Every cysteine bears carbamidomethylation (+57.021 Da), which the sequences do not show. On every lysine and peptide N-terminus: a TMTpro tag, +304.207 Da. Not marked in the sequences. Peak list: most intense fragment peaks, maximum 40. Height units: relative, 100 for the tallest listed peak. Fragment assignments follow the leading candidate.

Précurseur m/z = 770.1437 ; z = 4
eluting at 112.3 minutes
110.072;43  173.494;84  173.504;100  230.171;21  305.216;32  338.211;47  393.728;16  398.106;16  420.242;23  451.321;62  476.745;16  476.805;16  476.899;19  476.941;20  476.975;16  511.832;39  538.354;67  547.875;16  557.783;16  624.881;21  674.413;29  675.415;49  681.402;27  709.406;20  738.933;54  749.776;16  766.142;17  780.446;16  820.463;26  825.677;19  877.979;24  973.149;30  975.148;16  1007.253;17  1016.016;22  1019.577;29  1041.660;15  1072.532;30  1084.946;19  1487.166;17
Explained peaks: 451.321 -> y1 | 538.354 -> y2 | 675.415 -> y3 | 338.211 -> y3++ | 420.242 -> b1 | 511.832 -> b4++ | 624.881 -> b6++ | 674.413 -> b7++ | 738.933 -> b8++ | 820.463 -> b9++ | 877.979 -> b10++ | 1072.532 -> b13++ | 393.728 -> y4-NH3++ | 110.072 -> Imm-H | 305.216 -> intact tag
Proposed peptide: DIGKPEVEYDCDNMQHSK
Confidence: 0.99
Formula: C113[13C]21H212N28[15N]6O43S2; Theoretical neutral mass: 3076.5416 Da; Precursor error: +1.3 ppm; Share of listed intensity explained: 47%; Backbone bonds with an ion: 11 of 17; Protein's organism: Mus musculus; Observed mass: 3076.546 Da

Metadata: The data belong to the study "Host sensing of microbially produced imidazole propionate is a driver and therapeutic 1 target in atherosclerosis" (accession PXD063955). Taxonomy: Mus musculus. Proteolysis was carried out with trypsin. Measured on Orbitrap Fusion (HCD).